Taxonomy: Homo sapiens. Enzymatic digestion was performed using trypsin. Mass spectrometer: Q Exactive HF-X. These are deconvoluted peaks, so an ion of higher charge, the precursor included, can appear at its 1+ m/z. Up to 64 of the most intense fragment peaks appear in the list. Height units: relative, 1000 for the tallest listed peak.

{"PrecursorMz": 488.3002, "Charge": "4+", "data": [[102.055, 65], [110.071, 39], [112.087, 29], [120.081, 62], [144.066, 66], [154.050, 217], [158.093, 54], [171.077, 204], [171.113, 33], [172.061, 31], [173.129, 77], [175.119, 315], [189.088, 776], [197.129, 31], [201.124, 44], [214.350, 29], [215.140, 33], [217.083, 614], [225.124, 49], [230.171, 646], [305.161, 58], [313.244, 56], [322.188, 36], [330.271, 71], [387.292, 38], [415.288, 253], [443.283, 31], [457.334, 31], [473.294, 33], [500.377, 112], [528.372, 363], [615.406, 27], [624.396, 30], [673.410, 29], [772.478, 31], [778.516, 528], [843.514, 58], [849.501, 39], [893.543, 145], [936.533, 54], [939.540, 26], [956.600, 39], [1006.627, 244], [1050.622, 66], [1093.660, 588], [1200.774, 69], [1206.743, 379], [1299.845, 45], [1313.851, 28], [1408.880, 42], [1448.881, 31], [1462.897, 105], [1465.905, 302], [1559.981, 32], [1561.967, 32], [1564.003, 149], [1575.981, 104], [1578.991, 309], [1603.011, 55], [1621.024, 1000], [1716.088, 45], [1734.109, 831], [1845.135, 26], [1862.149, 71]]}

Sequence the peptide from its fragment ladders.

A precursor at m/z 488.3002 with charge 4+ means a neutral mass of 1949.172 Da.

y-ion series, C-terminus onward, starting at 19.018 (water plus a proton):
y1 175.119: +156.101 = R
y2 322.188: +147.069 = F
y4 778.516: +456.328 = a gap, perhaps K(+229.16) + V
y5 893.543: +115.027 = D
y6 1006.627: +113.084 = L/I
y7 1093.660: +87.033 = S
y8 1206.743: +113.083 = L/I
y9 1564.003: +357.260 = K(+229.16)
y10 1621.024: +57.021 = G
y11 1734.109: +113.085 = L/I
Last y ion to whole peptide (MH+): 216.07 = a gap, perhaps D + T, or E + S

Putting the steps together: (216.07 Da)LGK[+229.1629]LSLD(456.328 Da)FR. This is not a full sequence. Read L as L or I.

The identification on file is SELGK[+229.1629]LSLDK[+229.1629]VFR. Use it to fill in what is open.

SE weighs 216.075, for the gap of 216.07.
K[+229.1629]V weighs 456.326, for the gap of 456.328.
Total: 1949.172 Da calculated, 1949.172 Da from the precursor.

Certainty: 99%
Assigned peaks: immonium E 102.055; immonium R-NH3 112.087; immonium F 120.081; y_1-NH3+ 158.093; int(LG) 171.113; int(LS-CO) 173.129; y_1+ 175.119; a_2+ 189.088; int(LS) 201.124; b_2+ 217.083; tag ion 230.171; y_2-NH3+ 305.161; y_2+ 322.188; int(GK[+229.1629]-CO) 387.292; int(GK[+229.1629]) 415.288; int(K[+229.1629]V) 457.334; int(DK[+229.1629]) 473.294; int(LGK[+229.1629]) 528.372; int(GK[+229.1629]LS) 615.406; int(SLDK[+229.1629]) 673.410; y_4+ 778.516; y_5+ 893.543; y_6+ 1006.627; y_7+ 1093.660; y_8+ 1206.743; y_9+ 1564.003; y_10-H2O+ 1603.011; y_10+ 1621.024; y_11-H2O+ 1716.088; y_11+ 1734.109; y_12-H2O+ 1845.135